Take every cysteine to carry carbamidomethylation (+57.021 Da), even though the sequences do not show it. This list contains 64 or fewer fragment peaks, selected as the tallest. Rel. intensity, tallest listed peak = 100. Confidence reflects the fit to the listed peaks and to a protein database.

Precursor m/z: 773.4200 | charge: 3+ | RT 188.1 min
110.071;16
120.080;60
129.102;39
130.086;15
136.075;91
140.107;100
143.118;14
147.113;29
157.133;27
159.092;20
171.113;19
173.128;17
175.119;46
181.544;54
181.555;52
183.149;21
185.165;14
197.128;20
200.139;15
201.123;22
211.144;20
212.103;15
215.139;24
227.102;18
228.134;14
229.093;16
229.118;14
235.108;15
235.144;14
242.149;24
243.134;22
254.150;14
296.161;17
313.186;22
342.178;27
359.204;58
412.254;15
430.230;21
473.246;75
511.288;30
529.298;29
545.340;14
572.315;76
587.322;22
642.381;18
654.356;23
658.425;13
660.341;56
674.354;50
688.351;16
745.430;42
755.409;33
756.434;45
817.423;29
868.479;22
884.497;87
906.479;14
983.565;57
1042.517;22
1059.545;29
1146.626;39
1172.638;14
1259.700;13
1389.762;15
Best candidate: NNLQK(+56.03)YIEIYVQK(+56.03)VNPSR - 90%
Modifications: propionylation on K5 and propionylation on K13 | Theoretical neutral mass: 2317.2430 Da | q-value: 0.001 | From protein: Clathrin heavy chain 1 (CLTC, Q00610) | Protein positions: 794-811 | Order not fixed by the main ion series: Q4-K5, I7-E8, P16-S17
What each peak is: {"immonium Y": 136.075, "y1": 175.119, "b2": 229.093, "b3": 342.178, "y3": 359.204, "int. VQK(+56.03)": 412.254, "y4": 473.246, "y5": 572.315, "b5": 654.356, "y6": 756.434, "b6": 817.423, "y7": 884.497, "y8": 983.565, "b8-NH3": 1042.517, "b8": 1059.545, "y9": 1146.626, "b9": 1172.638, "y10": 1259.700}

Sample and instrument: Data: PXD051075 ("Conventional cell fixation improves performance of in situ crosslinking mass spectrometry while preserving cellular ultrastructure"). Species listed for the study: Escherichia coli and Homo sapiens. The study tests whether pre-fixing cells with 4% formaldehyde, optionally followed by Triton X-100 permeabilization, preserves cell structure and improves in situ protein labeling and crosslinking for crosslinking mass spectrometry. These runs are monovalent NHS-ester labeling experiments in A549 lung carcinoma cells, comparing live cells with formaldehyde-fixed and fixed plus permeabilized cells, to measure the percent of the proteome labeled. Sample details: strain: A549; material: cells; treatment: 4% formaldehyde fixation; dose: 1 mM labeling reagent; time: 30 min labeling; medium: Ham's F-12K with 10% FBS. Cleaved with trypsin. MS/MS on Orbitrap Eclipse, fragmentation by HCD.